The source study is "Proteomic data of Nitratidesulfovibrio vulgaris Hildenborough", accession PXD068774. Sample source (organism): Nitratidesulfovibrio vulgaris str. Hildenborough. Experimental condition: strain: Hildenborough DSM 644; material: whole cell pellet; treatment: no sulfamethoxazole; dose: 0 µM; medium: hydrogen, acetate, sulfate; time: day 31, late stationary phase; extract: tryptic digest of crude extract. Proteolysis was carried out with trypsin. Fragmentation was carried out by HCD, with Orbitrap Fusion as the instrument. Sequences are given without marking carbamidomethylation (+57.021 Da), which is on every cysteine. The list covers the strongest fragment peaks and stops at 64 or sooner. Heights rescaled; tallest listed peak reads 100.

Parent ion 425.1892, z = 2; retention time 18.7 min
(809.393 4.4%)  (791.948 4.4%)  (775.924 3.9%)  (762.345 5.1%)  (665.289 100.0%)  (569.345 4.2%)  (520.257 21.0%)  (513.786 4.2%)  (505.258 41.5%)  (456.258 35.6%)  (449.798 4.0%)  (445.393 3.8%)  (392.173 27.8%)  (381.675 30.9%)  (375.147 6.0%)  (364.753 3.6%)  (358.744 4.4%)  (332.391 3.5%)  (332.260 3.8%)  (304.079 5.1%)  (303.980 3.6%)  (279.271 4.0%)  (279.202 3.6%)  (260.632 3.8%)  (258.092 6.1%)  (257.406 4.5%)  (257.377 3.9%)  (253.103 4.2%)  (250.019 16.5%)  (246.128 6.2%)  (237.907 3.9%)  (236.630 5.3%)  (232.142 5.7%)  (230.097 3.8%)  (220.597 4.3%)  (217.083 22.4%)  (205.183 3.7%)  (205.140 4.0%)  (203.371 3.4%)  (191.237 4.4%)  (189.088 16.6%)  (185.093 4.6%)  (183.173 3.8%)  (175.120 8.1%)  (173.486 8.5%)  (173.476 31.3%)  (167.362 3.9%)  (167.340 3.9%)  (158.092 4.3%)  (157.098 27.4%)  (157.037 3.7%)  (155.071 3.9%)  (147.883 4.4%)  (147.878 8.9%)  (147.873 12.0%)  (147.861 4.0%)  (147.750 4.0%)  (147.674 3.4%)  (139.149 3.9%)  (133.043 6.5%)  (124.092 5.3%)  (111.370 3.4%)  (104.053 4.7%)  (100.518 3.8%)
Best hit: SPCLCGR
ID confidence: 99%
Formula: C32H56N12O11S2
Monoisotopic mass: 848.3633 Da
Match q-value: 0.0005
Peak identities: 133.043 is immonium C(cam) | 157.098 is a2 | 158.092 is y1-17 | 175.120 is y1 | 185.093 is b2 | 230.097 is internal-PC-28 | 232.142 is y2 | 258.092 is internal-PC | 375.147 is y3-17 | 381.675 is y6(2+) | 392.173 is y3 | 505.258 is y4 | 665.289 is y5 | 762.345 is y6